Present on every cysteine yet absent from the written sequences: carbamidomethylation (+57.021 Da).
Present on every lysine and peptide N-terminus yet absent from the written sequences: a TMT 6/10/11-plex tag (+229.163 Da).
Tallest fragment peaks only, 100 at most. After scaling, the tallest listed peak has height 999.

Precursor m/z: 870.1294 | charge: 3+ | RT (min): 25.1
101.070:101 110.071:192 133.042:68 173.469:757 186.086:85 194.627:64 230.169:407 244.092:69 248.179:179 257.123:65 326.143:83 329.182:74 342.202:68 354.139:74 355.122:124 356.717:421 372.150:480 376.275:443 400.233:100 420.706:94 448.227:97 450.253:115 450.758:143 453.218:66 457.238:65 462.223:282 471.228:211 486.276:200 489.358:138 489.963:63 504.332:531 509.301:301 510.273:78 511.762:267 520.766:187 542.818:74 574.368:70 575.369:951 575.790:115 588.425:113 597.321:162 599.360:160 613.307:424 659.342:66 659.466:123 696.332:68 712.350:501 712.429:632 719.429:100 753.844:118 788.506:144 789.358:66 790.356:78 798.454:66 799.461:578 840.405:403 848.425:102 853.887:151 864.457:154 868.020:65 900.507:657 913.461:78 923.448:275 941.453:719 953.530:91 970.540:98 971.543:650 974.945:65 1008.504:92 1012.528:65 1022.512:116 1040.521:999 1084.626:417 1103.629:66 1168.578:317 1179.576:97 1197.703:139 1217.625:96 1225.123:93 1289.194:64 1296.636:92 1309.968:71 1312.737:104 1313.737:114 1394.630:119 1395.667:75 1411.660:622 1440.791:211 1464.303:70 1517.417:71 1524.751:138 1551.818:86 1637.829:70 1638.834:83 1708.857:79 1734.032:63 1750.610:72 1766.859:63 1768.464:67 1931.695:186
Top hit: GYFDQTVQGADILATSHAQK
Confidence in the match: 0.99
Mods: only the fixed ones
Elemental formula: C110[13C]8H184N28[15N]2O36
Calculated monoisotopic mass: 2607.3699 Da
Matched intensity: 69%
Bond coverage: 17 of 19
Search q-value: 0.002
From protein: Dienelactone hydrolase domain-containing protein (CTHT_0013300, G0S1E4)
Location: 145-164
Measured neutral mass: 2607.366 Da
Peptide ends: one end was not made by the enzyme
Residues the ladder does not order: G1-Y2, G9-A10
Peak identities: 101.070 is imm Q, 110.071 is imm H, 186.086 is internal QG, 230.169 is whole tag, 244.092 is internal DQ, 257.123 is internal QGA, 326.143 is internal TSH, 329.182 is internal QTV, 342.202 is internal DIL, 356.717 is y4^2+, 372.150 is internal QGAD, 376.275 is y1, 400.233 is y5^2+, 450.253 is b2, 450.758 is y6^2+, 457.238 is internal QTVQ, 486.276 is y7^2+, 504.332 is y2, 542.818 is y8^2+, 575.369 is y3, 597.321 is b3, 599.360 is y9^2+, 712.350 is b4, 712.429 is y4, 799.461 is y5, 840.405 is b5, 864.457 is prec-NH3^3+, 900.507 is y6, 913.461 is a6, 923.448 is b6-H2O, 941.453 is b6, 953.530 is y7-H2O, 971.543 is y7, 1008.504 is b17-H2O^2+, 1012.528 is a7, 1022.512 is b7-H2O, 1040.521 is b7, 1084.626 is y8, 1168.578 is b8, 1197.703 is y9, 1296.636 is b10, 1312.737 is y10, 1313.737 is y10 13C, 1394.630 is b11-NH3, 1411.660 is b11, 1440.791 is y12, 1524.751 is b12, 1551.818 is y13-NH3, 1637.829 is b13, 1638.834 is b13 13C, 1708.857 is b14

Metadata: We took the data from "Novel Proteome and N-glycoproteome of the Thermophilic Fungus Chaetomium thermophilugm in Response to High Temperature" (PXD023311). The sample material stems from Thermochaetoides thermophila. Mycelium ground in liquid nitrogen, phenol extraction, trypsin digestion, TMT-10plex labelling, high-pH reversed-phase fractionation; HILIC glycopeptide enrichment with PNGase F deglycosylation; nanoLC-MS/MS data-dependent acquisition on Orbitrap. Sample conditions: strain: CGMCC 3.17990; material: mycelium; medium: CCM medium; time: 3 days growth; temperature: 30, 50 and 55 °C mixed in one TMT set; fraction: 5. The digestion used trypsin. Instrument: Q Exactive Plus; fragmentation: HCD.